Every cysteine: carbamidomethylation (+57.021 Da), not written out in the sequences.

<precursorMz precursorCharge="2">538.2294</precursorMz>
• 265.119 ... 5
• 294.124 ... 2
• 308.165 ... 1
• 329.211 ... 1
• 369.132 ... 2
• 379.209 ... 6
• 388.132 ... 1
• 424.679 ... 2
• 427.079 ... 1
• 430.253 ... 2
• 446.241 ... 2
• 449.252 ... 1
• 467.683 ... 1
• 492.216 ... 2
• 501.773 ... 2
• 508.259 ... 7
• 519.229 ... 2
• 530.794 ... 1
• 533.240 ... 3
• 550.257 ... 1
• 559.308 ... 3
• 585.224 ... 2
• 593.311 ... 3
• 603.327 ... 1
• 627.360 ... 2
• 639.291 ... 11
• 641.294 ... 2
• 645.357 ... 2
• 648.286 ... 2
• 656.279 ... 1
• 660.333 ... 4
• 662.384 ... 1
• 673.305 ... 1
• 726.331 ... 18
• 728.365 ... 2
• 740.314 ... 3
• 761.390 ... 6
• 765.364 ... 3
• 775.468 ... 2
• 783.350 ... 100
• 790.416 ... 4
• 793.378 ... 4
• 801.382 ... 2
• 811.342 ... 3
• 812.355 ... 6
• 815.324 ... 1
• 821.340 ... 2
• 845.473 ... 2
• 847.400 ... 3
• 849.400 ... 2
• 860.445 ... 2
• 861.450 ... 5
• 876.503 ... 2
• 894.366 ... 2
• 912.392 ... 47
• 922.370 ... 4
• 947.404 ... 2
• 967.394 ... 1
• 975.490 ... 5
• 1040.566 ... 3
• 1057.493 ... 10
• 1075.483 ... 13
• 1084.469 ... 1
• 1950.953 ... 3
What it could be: {"YEGSMEFGR": "99%"}
Mods: none
Error: +0.2 ppm
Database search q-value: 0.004
Neutral mass: 1074.444 Da
Peak annotations: y7 = 783.350, y8 = 912.392, y6 = 726.331, y5 = 639.291, y4 = 508.259, y3 = 379.209, a2 = 265.119, y8-H2O = 894.366

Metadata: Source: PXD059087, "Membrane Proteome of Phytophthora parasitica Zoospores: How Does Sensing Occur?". Biological source: Phytophthora nicotianae. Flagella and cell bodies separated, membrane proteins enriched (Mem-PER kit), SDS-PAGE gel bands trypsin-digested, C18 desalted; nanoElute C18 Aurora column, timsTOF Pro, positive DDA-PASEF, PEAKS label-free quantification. Cleaved with trypsin. Spectra from timsTOF Pro.